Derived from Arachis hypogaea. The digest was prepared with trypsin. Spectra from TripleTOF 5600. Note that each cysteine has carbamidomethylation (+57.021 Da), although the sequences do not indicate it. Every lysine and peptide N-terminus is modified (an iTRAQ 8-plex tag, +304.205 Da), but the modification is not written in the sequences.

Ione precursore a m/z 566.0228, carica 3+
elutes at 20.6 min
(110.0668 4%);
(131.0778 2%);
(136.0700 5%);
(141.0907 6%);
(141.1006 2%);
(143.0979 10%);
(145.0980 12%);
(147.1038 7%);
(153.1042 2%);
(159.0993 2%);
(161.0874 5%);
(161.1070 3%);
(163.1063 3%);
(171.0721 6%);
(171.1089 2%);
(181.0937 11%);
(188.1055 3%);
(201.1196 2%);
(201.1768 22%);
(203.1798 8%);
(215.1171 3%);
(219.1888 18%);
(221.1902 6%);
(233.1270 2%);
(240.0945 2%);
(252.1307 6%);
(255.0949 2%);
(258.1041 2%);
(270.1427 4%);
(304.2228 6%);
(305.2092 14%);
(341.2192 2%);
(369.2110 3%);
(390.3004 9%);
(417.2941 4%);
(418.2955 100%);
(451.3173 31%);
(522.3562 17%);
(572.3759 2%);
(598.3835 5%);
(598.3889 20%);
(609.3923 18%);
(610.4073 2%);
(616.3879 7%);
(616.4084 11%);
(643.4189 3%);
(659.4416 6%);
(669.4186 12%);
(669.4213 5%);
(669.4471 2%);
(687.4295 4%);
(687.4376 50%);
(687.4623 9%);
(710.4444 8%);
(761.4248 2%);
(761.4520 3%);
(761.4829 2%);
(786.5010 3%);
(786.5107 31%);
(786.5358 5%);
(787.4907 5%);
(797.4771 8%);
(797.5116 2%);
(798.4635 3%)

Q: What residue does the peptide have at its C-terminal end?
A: K, that is, lysine.

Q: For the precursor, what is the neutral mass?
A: 1695.047 Da = 3 × (m/z − 1.00728).

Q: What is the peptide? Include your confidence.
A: LPTAVLSTSAK
Conf.: firm

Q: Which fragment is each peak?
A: 270.14 internal-PTA | 369.21 internal-PTAV | 390.30 a1 | 418.30 b1 | 451.32 y1 | 522.36 y2 | 598.39 b3-H2O | 609.39 y3 | 616.39 b3 | 659.44 a4 | 669.42 b4-H2O | 687.44 b4 | 710.44 y4 | 786.50 b5 | 797.48 y5

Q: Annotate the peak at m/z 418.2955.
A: For m/z 418.2955, the assignment is b1: the first residue (L), charge 1+.